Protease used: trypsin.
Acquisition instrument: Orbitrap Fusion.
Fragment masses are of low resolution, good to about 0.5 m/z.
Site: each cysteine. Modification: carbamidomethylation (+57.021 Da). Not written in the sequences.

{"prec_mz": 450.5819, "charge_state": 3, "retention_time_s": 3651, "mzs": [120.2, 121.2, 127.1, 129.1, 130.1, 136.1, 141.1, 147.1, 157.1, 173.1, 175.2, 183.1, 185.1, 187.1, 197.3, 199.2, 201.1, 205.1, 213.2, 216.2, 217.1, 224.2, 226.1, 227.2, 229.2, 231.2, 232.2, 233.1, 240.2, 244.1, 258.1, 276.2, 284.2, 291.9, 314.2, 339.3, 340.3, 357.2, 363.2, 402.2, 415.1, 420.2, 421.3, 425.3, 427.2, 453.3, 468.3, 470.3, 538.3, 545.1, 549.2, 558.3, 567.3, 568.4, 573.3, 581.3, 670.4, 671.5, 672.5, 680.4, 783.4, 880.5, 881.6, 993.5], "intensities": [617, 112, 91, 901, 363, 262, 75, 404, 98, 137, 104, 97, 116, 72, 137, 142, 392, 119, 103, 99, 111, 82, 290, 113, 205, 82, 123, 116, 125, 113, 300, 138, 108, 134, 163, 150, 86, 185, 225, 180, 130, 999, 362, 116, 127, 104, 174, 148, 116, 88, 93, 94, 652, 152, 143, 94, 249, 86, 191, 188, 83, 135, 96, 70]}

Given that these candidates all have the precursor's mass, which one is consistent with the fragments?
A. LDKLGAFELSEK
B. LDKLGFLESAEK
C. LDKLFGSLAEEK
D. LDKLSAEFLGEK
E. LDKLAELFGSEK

E, sequence LDKLAELFGSEK. b and y ion matches: 9 for A, 9 for B, 8 for C, 9 for D and 16 for E.

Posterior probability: 0.99
Ion assignments: imm F at 120.2, y(1)-H2O at 129.1, y(1) at 147.1, a(2) at 201.1, b(2) at 229.2, y(2)-H2O at 258.1, y(2) at 276.2, y(5) 2+ at 284.2, b(3) at 357.2, y(3) at 363.2, y(4)-H2O at 402.2, y(4) at 420.2, y(4) 13C at 421.3, b(4)-NH3 at 453.3, b(4) at 470.3, b(10) 2+ at 538.3, y(5) at 567.3, y(5) 13C at 568.4, b(6) at 670.4, b(6) 13C at 671.5, y(6) at 680.4, b(7) at 783.4, y(8) at 880.5, y(8) 13C at 881.6, y(9) at 993.5